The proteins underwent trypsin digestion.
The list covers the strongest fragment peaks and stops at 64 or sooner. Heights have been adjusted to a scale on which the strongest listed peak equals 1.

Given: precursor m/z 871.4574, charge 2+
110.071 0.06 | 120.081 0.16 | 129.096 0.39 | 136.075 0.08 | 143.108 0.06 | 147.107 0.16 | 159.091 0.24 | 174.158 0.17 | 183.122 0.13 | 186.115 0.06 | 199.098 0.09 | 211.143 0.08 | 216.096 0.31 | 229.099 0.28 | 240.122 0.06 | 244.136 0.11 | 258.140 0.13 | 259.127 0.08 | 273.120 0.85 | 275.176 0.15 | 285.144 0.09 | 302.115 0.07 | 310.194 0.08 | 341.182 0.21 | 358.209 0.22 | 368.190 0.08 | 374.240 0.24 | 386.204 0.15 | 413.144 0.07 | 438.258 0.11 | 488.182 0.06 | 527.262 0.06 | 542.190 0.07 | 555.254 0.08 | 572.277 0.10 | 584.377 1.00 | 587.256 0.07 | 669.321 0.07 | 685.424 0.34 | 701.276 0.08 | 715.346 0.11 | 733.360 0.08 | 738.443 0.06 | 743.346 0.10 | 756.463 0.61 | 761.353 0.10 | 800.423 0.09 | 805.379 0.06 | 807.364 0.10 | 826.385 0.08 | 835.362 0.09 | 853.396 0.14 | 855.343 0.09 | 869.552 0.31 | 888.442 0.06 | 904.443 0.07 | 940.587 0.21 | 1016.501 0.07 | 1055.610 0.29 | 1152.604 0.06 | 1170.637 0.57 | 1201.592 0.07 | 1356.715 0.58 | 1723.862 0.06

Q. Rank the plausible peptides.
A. TNGLWDDAIATPIVQK
Confidence: secure, 99%

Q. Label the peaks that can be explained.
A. 584.377 is y5, 273.120 is b3, 756.463 is y7, 1356.715 is y12, 1170.637 is y11, 685.424 is y6, 216.096 is b2, 869.552 is y8, 1055.610 is y10, 159.091 is immonium W, 374.240 is y3, 358.209 is a4, 940.587 is y9, 386.204 is b4, 572.277 is b5, 555.254 is b5-NH3, 368.190 is b4-H2O, 211.143 is int(PI), 302.115 is int(WD), 488.182 is int(WDDA)

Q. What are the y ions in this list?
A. y3, y5, y6, y7, y8, y9, y10, y11 and y12.

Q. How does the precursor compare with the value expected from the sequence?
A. The theoretical value, m/z 871.4596, yields a relative error of -2.5 ppm.